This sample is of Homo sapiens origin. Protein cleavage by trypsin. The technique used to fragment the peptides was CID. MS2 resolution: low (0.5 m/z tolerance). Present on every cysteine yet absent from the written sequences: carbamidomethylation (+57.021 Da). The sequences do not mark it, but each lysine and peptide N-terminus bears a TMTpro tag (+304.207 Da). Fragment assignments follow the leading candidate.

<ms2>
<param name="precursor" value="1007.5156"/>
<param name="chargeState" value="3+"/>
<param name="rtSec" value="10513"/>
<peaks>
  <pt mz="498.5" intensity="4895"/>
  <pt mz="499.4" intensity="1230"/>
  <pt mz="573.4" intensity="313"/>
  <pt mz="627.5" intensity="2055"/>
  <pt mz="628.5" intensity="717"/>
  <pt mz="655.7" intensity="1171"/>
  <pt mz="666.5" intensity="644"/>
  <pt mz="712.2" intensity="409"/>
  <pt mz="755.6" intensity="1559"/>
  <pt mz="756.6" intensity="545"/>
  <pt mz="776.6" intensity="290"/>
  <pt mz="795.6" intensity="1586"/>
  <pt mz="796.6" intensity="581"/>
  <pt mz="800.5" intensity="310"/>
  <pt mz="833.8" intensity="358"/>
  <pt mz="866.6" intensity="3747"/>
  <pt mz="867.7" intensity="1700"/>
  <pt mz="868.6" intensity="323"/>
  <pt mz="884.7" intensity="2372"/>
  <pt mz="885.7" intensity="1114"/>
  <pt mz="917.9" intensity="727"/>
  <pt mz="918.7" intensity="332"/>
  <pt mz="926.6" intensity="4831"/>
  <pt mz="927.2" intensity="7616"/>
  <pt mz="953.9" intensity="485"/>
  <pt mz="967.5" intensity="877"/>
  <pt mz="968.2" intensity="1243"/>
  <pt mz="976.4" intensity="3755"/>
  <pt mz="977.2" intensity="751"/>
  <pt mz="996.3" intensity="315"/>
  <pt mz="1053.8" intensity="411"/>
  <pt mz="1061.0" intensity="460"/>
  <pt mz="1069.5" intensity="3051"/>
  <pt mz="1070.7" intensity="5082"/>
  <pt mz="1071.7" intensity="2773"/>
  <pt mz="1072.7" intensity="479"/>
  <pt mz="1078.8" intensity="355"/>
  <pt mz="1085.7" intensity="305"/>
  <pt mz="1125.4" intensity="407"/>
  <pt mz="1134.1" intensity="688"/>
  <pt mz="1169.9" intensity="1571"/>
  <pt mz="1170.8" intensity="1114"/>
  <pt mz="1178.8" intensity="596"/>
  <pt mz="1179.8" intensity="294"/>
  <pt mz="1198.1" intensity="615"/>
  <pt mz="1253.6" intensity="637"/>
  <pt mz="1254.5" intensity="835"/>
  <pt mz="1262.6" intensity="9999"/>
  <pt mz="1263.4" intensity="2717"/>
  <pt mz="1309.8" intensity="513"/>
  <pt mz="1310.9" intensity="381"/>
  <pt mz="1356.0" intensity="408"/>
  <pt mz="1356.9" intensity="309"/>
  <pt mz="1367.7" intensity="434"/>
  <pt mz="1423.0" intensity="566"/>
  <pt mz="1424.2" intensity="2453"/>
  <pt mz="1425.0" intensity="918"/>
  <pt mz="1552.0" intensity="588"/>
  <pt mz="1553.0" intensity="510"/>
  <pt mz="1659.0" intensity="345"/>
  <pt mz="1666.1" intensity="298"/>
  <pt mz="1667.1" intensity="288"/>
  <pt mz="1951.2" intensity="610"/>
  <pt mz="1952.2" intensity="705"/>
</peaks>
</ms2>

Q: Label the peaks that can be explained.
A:
498.5	y4
499.4	y4+i
627.5	y5
628.5	y5+i
655.7	b9^2
666.5	b3
755.6	y6
756.6	y6+i
776.6	b11^2
795.6	b4
796.6	b4+i
833.8	b12^2
866.6	b5
884.7	y7
885.7	y7+i
926.6	b13^2
976.4	b14^2
1053.8	y8-17
1069.5	b15^2
1070.7	y8
1071.7	y8+i
1169.9	y9
1170.8	y9+i
1178.8	b8
1179.8	b8+i
1309.8	b9
1356.0	y10
1356.9	y10+i
1423.0	b10
1552.0	b11
1553.0	b11+i
1951.2	b14
1952.2	b14+i

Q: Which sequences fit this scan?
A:
#1 DFVEAPSQMLENWVWEQEPLLR [high]

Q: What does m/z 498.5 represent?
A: The ion y4 accounts for m/z 498.5: the last 4 residues (PLLR), charge 1+.

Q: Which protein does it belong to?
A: Thimet oligopeptidase (THOP1, P52888), residues 499 to 520.

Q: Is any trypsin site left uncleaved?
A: None present.

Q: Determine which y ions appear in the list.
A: y4, y5, y6, y7, y8, y9 and y10.